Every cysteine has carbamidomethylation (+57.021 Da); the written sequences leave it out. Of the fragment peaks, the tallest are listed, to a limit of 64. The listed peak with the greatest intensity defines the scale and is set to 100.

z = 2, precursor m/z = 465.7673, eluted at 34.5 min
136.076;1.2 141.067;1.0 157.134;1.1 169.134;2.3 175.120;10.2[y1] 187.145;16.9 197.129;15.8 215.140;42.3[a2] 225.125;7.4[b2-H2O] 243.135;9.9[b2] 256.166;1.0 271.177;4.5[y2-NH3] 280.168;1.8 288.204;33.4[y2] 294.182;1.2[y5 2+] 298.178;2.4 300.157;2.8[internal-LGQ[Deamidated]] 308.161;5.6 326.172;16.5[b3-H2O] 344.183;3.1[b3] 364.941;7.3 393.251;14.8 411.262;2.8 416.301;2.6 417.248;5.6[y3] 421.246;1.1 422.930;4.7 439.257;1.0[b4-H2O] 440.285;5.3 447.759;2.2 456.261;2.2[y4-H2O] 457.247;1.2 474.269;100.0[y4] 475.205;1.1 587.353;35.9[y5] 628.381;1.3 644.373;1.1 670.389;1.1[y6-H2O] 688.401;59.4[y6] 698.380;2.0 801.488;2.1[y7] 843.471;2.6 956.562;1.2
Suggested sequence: ELTLGQ[Deamidated]IR (confidence 99%)
Chemical formula: C40H71N11O14
Monoisotopic mass: 929.5182 Da
Precursor mass error: +2.0 ppm
Protein match: PIH1 domain-containing protein 2 (PIH1D2, Q8WWB5)
Location: 183-190
Measured neutral mass: 929.520 Da

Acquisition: Taxonomy: Homo sapiens. Proteolysis: trypsin. MS2 fragmentation method: HCD.